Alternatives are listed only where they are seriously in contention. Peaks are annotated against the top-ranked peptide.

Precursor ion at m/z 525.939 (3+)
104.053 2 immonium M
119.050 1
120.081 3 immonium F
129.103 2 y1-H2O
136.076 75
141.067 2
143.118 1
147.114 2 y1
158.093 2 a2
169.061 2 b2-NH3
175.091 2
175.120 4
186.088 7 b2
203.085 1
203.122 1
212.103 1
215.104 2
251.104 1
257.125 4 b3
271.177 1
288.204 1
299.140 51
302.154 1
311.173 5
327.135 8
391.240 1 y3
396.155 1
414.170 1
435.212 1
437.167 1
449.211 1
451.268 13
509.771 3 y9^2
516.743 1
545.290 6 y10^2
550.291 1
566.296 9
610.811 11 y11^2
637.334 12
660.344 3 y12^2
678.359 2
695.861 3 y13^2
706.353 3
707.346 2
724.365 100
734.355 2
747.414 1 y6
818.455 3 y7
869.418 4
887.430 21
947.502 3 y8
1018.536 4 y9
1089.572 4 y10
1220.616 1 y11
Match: ANAVMAAEAERAPFK
Assignment confidence: very strong
Chemical formula: C68H110N20O21S | Matched intensity: 17% | Cleavages seen: 10 of 14 | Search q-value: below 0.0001 | From protein: UPF0324 membrane protein DVU_0943 (DVU_0943, Q72DI6) | Taxon: Nitratidesulfovibrio vulgaris | Measured neutral mass: 1574.795 Da | Stretches of unproven order: A1-N2, E10-A12, P13-F14
Probable co-eluting peptide: YYSADYLR (2+), giving y1 175.120, y2 288.204, b2 327.135, b3 414.170, y3 451.268, y4 566.296, y5 637.334, y6 724.365, y7 887.430

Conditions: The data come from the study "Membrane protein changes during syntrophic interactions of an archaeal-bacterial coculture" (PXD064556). Organisms in this study: Nitratidesulfovibrio vulgaris str. Hildenborough and Methanococcus maripaludis S2. Conditions of this sample: material: whole cells; medium: CCMA medium, anaerobic, 37 °C; time: stationary phase. Cleavage enzyme: trypsin. Tandem mass spectra were obtained on Orbitrap Exploris 480 by means of HCD fragmentation.